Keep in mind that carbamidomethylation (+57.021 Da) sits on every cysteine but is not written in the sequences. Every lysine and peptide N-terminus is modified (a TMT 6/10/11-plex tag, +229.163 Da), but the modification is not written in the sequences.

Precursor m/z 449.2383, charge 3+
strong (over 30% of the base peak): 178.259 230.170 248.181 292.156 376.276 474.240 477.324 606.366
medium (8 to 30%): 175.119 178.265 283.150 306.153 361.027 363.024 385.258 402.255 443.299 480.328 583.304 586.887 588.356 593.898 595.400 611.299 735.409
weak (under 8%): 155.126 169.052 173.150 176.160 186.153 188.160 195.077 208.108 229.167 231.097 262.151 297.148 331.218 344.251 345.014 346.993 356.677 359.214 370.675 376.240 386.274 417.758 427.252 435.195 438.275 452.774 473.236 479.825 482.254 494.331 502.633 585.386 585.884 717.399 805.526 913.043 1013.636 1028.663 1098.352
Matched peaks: 474.240 b2 | 230.170 intact tag | 477.324 y2 | 376.276 y1 | 606.366 y3 | 611.299 b3 | 306.153 b3^2 | 735.409 y4 | 588.356 y3-18 | 583.304 a3 | 297.148 b3-18^2 | 370.675 b4^2 | 359.214 b1 | 331.218 a1 | 717.399 y4-18 | 435.195 b5^2
Rank 1: EDHEETK
Confidence in the match: confident, 99%
Competing matches: nothing close
Mods: only the fixed ones | Measured neutral mass: 1344.693 Da | Order taken from the database: none

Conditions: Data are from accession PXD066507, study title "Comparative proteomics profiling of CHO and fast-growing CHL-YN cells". In terms of species, the sample is from Cricetulus griseus. Experimental condition: tmt channels: CHO-K1-IgG cells, CHL-YN-IgG cells, lung tissue (triplicates); fraction: 24. Protease for the digest: trypsin. Note that the data were acquired on Orbitrap Fusion Lumos with HCD fragmentation.